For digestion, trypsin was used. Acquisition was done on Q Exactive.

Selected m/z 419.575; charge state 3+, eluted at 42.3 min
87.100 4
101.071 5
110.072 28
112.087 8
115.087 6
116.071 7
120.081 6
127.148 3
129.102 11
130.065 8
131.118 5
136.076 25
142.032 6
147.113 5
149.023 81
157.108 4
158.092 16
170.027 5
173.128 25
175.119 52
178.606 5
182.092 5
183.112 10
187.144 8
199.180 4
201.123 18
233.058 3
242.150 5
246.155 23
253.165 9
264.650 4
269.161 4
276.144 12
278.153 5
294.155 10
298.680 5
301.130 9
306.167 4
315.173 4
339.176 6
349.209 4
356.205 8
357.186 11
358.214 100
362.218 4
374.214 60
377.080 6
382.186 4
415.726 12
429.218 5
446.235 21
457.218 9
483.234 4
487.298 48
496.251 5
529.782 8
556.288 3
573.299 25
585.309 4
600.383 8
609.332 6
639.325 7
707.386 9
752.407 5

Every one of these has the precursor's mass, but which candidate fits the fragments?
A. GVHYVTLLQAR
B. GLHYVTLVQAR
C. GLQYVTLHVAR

Answer: A

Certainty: 0.99
Assigned peaks:
ion	m/z
y3	374.214
y1	175.119
y4	487.298
immonium H	110.072
immonium Y	136.076
y2	246.155
y1-NH3	158.092
b3-H2O	276.144
y3-NH3	357.186
a2	129.102
b3	294.155
b4	457.218
y5	600.383
y3-H2O	356.205
immonium R-NH3	112.087
b6-H2O	639.325
immonium Q	101.071
b7-H2O	752.407
y1-H2O	157.108
b5	556.288